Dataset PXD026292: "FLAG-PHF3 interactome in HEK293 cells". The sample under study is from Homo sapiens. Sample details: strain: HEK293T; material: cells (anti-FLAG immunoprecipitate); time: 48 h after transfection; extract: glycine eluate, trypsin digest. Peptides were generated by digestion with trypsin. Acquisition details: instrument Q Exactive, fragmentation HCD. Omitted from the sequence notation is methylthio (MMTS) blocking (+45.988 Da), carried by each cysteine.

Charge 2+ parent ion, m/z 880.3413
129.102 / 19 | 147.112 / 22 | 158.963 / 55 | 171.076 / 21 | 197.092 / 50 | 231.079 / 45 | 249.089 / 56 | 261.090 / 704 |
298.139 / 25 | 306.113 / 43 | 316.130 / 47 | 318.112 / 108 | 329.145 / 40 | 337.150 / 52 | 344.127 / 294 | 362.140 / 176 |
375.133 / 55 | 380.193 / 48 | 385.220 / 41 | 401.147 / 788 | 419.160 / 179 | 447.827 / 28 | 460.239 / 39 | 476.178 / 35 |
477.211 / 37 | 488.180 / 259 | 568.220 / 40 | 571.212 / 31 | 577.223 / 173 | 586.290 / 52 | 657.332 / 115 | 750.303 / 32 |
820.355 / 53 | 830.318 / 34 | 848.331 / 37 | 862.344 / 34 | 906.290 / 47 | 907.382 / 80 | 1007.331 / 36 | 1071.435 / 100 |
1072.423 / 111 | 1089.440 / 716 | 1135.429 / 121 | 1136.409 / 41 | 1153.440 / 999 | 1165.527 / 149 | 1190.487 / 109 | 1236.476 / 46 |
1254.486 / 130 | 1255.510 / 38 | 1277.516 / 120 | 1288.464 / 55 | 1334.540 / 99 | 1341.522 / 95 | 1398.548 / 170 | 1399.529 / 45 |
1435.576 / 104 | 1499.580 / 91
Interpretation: [Acetyl]-AM[Oxidation]TGSTPCSSM[Oxidation]SNHTK - 99%
Calculated mass: 1758.6681 Da
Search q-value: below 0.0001
From protein: Serine/threonine-protein kinase 38 (STK38, Q15208)
Location: 2-17
Organism: Homo sapiens
Precursor neutral mass: 1758.668 Da
Order not shown by the fragments: A1-M2, P7-C8, S10-M11, S12-N13, H14-T15
Marked peaks:
y(1) 147.112
y(3) 385.220
y(5) 586.290
y(7) 820.355
y(8) 907.382
y(10) 1153.440
y(10) 2+ 577.223
y(11) 1254.486
y(12) 1341.522
y(13) 1398.548
y(14) 1499.580
y(14) 2+ 750.303
b(2) 261.090
b(3) 362.140
b(4) 419.160
y(1)-H2O 129.102
y(10)-CH4SO 1089.440
y(10)-H2O 1135.429
y(10)-NH3 1136.409
y(10)-H2O 2+ 568.220
y(11)-CH4SO 1190.487
y(11)-H2O 1236.476
y(12)-CH4SO 1277.516
y(13)-CH4SO 1334.540
b(2)-CH4SO 197.092
b(3)-CH4SO 298.139
b(3)-H2O 344.127
b(4)-H2O 401.147
b(5)-H2O 488.180
int M[Oxidation]T-H2O 231.079
int M[Oxidation]T 249.089
int M[Oxidation]TG 306.113